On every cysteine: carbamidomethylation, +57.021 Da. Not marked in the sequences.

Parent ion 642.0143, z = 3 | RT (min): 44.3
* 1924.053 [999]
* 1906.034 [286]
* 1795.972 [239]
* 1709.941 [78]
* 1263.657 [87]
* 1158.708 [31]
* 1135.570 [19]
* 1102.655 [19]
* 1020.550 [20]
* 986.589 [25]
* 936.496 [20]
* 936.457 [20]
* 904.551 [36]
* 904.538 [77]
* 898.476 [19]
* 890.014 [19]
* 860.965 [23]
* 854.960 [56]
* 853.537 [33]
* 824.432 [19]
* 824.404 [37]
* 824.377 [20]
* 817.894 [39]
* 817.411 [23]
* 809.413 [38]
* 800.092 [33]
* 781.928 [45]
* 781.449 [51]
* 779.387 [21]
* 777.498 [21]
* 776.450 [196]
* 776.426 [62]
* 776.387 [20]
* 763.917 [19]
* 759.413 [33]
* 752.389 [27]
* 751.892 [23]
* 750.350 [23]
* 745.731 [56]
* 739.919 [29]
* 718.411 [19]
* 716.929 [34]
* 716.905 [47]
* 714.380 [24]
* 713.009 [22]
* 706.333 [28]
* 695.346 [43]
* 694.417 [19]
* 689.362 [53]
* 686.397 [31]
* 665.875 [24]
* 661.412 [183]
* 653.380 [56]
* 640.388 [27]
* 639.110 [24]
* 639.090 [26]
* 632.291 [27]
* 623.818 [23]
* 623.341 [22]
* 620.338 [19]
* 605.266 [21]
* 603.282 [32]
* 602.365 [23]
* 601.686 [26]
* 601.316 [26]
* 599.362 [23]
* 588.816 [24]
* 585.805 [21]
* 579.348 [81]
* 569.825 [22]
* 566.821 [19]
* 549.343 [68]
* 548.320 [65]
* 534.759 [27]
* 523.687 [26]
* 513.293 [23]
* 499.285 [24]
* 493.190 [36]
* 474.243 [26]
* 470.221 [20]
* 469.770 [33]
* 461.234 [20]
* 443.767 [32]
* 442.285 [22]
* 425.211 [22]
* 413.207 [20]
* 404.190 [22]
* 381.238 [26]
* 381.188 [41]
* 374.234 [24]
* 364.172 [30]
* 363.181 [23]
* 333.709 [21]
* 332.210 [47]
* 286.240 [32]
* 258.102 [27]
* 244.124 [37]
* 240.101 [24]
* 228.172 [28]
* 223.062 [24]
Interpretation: KSFEQFGPVKDIYLPR
ID confidence: 99%
Modified residues: none | Elemental formula: C91H138N22O24 | Theoretical neutral mass: 1923.0254 Da | Backbone bonds with an ion: 10 of 15 | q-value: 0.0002
Assigned peaks:
b7-NH3++ 404.190
y7-H2O++ 443.767
b8++ 461.234
b4-H2O 474.243
y4 548.320
y10++ 579.348
b5-NH3 603.282
b11-NH3++ 623.818
y5 661.412
y12++ 716.905
b6-NH3 750.350
y6-NH3 759.413
y6 776.426
b7 824.404
y14++ 854.960
y15++ 898.476
y7 904.538
y8-NH3 986.589
b11 1263.657
y15 1795.972
precursor 1924.053

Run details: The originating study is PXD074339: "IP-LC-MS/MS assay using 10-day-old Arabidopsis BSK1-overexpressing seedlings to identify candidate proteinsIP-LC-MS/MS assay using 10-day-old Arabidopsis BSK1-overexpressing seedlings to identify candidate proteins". Organism of origin: Arabidopsis thaliana. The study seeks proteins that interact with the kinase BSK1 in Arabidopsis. Sample details: material: seedlings; time: 10 days; extract: anti-GFP immunoprecipitation. Digestion of the proteins employed trypsin. Measured on timsTOF Pro (CID).